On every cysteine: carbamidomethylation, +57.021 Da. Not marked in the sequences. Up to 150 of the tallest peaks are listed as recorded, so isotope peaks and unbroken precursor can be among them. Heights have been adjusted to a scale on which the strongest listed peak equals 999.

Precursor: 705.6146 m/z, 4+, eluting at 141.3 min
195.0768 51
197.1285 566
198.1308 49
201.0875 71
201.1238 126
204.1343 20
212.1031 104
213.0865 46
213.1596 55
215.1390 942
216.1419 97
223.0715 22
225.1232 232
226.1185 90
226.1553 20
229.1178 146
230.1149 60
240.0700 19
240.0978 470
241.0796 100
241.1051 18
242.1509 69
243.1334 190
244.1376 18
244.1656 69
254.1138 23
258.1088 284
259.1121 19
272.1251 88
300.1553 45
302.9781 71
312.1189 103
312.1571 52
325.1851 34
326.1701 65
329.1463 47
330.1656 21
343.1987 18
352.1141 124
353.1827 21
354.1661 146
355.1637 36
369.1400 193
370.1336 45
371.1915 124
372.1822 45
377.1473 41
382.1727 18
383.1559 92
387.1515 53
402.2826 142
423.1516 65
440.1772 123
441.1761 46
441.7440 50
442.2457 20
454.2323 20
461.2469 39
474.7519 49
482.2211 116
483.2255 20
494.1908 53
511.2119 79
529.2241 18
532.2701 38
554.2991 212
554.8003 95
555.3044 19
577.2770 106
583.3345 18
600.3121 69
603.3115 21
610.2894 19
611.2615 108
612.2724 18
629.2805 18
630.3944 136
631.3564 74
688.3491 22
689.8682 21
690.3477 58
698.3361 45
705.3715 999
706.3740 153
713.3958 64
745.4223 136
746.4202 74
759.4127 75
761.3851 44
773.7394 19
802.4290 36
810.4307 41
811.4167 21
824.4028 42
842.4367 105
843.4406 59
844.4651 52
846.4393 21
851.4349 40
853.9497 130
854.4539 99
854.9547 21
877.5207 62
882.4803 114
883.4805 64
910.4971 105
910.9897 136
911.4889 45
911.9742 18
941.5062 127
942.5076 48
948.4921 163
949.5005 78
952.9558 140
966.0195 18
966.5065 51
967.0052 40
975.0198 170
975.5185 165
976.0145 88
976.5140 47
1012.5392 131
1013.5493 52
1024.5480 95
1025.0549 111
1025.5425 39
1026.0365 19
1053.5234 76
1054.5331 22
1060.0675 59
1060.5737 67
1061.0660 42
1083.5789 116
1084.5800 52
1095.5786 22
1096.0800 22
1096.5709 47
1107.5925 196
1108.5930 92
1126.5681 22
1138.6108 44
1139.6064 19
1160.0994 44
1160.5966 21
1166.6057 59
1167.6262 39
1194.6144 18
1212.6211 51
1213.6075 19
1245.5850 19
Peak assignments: y3 +RVK (402.2826), y5 +LD (630.3944), y6 +D (745.4223), y7 +H (882.4803), y7++ (441.7440), y9 +PQ (1107.5925), y9++ (554.2991), y11++ +RD (689.8682), y13++ +QL (810.4307), y14++ +S (853.9497), y15++ +L (910.4971), y16++ +E (975.0198), y17++ +V (1024.5480), y18++ +A (1060.0675), y19++ +A (1095.5786), y20++ +E (1160.0994), y20+++ (773.7394), b2 +EI (243.1334), b3 +E (372.1822), b5 +QE (629.2805), y16-H2O++ (966.0195), y16-NH3++ (966.5065), b2-H2O (225.1232), b3-H2O (354.1661), b4-H2O (482.2211), b5-H2O (611.2615), a2 (215.1390), int AAV (242.1509), int EAA-H2O (254.1138), int EAA (272.1251), int AVE (300.1553), int ELS-H2O (312.1571), int QEA (329.1463), int ELS (330.1656), int IEQ-H2O (353.1827), int EQE-H2O (369.1400), int IEQ (371.1915), int EQE (387.1515), a2 iso1 (216.1419), b2 iso1 (244.1376), y7++ iso1 (442.2457), b4-H2O iso1 (483.2255), y9++ iso1 (554.8003), y9++ iso2 (555.3044), y6 iso1 (746.4202), y14++ iso1 (854.4539), y14++ iso2 (854.9547), y7 iso1 (883.4805), y16-NH3++ iso1 (967.0052), y16++ iso1 (975.5185), y16++ iso2 (976.0145), y16++ iso3 (976.5140), y17++ iso1 (1025.0549), y18++ iso1 (1060.5737), y18++ iso2 (1061.0660), y19++ iso1 (1096.0800), y9 iso1 (1108.5930), y20++ iso1 (1160.5966)
Putative peptide: EIEQEAAVELSQLRDPQHDLDRVK selected as M+1, probability 90%
Modifications: none | Monoisotopic mass: 2817.4257 Da | Explained intensity: 43% | Bond coverage: 16 of 23 | Protein: Cytochrome b-c1 complex subunit Rieske, mitochondrial (UQCRFS1, P47985) | Residues: 183-206 | Protein's organism: Homo sapiens | Order not shown by the fragments: E1-I2, Q12-L13, R14-D15, P16-Q17, L20-D21, R22-K24

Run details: This one is from Homo sapiens. Recorded for this sample: material: cell line; strain: OVCAR5. The protein sample was treated with trypsin for digestion. Peptide fragmentation: HCD.